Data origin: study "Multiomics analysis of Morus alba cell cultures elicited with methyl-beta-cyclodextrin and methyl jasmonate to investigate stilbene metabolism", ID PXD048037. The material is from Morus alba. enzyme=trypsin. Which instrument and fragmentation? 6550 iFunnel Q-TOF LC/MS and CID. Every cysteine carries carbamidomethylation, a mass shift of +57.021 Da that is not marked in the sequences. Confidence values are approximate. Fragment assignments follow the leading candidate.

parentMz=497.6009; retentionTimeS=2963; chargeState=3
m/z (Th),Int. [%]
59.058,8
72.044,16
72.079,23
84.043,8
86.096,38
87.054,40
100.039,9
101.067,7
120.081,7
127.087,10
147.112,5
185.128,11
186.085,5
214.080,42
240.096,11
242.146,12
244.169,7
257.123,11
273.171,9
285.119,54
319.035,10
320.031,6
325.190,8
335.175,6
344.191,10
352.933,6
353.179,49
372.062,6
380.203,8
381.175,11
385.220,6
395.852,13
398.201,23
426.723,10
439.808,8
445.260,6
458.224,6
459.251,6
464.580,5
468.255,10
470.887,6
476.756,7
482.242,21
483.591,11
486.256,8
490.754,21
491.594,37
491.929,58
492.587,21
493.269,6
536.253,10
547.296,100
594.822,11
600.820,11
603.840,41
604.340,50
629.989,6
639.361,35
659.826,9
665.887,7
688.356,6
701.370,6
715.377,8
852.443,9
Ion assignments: {"a1": 72.044, "imm E-H2O": 84.043, "imm L/I": 86.096, "imm N": 87.054, "b1": 100.039, "y1": 147.112, "int. AL": 185.128, "a2": 186.085, "b2": 214.080, "y2": 244.169, "a3": 257.123, "b3": 285.119, "b4-NH3": 381.175, "b4": 398.201, "y6(2+)": 426.723, "y7-NH3(2+)": 482.242, "y7(2+)": 490.754, "parent-H2O(3+)": 491.594, "parent-NH3(3+)": 491.929, "b5-H2O": 493.269, "y8(2+)": 547.296, "y9(2+)": 603.840, "y9(2+)+i": 604.340, "y10(2+)": 639.361, "y5": 715.377, "y6": 852.443}
Match: (fo)-ANALIQHEWRPK
Reliability: likely
Observed mass: 1489.781 Da